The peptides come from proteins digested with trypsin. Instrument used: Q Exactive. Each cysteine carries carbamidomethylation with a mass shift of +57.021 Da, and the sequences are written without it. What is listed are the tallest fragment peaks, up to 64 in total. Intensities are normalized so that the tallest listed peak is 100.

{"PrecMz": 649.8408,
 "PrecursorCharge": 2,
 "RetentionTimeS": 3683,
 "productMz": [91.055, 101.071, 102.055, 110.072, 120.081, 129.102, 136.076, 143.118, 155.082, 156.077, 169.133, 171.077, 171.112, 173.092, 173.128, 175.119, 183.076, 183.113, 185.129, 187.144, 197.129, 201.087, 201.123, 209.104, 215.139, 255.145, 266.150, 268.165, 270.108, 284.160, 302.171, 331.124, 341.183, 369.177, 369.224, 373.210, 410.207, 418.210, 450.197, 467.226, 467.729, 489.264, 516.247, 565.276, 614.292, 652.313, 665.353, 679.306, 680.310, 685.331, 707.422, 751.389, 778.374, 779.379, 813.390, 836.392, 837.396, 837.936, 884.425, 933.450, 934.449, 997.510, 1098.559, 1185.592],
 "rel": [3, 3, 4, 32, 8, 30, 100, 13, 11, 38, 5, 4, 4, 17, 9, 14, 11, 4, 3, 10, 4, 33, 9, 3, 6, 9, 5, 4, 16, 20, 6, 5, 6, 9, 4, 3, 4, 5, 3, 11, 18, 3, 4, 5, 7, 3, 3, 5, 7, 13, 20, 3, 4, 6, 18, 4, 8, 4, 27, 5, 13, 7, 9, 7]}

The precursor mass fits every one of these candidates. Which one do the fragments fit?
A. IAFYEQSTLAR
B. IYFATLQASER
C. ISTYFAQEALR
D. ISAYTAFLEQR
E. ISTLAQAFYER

Answer: E
How many b and y ions does each candidate match? 3 for A, 2 for B, 6 for C, 4 for D and 11 for E.

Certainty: secure, 99%
Assignments: 101.071 (imm(Q)); 102.055 (imm(E)); 120.081 (imm(F)); 136.076 (imm(Y)); 173.128 (a2); 175.119 (y1); 183.113 (b2-H2O); 201.123 (b2); 284.160 (b3-H2O); 302.171 (b3); 373.210 (internal STLA); 418.210 (internal AQAF); 450.197 (y3-NH3); 467.226 (y3); 614.292 (y4); 685.331 (y5); 813.390 (y6); 884.425 (y7); 997.510 (y8); 1098.559 (y9); 1185.592 (y10)